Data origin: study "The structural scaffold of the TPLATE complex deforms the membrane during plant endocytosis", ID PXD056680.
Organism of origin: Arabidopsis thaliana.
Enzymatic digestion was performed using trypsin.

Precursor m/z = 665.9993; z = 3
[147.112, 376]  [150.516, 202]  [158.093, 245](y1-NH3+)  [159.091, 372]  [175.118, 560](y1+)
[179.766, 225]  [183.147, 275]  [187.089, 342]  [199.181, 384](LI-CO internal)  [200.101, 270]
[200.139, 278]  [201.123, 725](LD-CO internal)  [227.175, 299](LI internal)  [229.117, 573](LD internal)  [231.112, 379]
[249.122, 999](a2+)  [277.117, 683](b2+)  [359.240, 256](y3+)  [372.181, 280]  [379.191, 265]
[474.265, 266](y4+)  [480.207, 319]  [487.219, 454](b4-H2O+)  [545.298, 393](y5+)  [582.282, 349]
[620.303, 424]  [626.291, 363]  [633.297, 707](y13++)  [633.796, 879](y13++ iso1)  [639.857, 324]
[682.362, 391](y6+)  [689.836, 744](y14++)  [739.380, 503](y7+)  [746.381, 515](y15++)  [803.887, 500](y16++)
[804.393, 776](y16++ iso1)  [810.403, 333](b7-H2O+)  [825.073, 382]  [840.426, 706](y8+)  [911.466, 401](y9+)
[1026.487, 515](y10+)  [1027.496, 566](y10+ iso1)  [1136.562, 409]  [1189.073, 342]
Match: EFLDLID[Dehydrated]AADATGHADIAR (prob. 85%)
Modified residues: dehydration on D7 | Formula: C87H134N24O30 | Calculated monoisotopic mass: 1994.9698 Da | Explained intensity: 68% | Cleavages seen: 14 of 18 | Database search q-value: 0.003 | Neutral mass: 1994.976 Da | Residues whose order the peaks leave open: E1-F2, D7-A9, I17-A18